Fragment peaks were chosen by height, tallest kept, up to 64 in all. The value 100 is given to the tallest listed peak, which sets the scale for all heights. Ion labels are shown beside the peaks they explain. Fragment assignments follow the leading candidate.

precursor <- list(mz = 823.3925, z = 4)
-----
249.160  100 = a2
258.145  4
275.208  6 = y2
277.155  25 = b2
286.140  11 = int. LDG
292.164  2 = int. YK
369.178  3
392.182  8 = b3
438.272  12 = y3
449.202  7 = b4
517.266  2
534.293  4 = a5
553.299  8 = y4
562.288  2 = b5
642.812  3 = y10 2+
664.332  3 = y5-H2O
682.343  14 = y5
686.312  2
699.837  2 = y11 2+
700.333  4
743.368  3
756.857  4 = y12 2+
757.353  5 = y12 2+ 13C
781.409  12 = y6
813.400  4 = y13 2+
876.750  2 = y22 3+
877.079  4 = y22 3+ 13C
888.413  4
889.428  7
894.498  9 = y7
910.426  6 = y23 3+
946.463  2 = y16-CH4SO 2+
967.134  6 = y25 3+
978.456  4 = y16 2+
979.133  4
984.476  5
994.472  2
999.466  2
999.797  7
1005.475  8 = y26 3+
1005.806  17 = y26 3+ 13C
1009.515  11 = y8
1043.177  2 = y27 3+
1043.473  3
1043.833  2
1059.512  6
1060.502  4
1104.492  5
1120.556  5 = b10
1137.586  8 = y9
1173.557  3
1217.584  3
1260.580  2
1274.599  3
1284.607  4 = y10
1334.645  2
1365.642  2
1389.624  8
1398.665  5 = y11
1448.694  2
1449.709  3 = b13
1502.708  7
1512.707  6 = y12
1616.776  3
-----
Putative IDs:
1. YLDGLTAERTSQNSELNNM[Oxidation]QDLVEDYKK (99%)
Modifications: oxidation on M19
Monoisotopic mass: 3289.5409 Da
Mass error: +0.0 ppm
Matched intensity: 77%
Backbone bonds with an ion: 21 of 27
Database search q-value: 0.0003
Protein: Keratin, type II cytoskeletal 2 epidermal (KRT2, P35908)
Position in protein: 239-266
Species: Homo sapiens

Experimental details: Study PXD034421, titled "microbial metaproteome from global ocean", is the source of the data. The sample under study is from Escherichia coli. Sample details: material: seawater plankton. Digestion: trypsin. MS used: Q Exactive.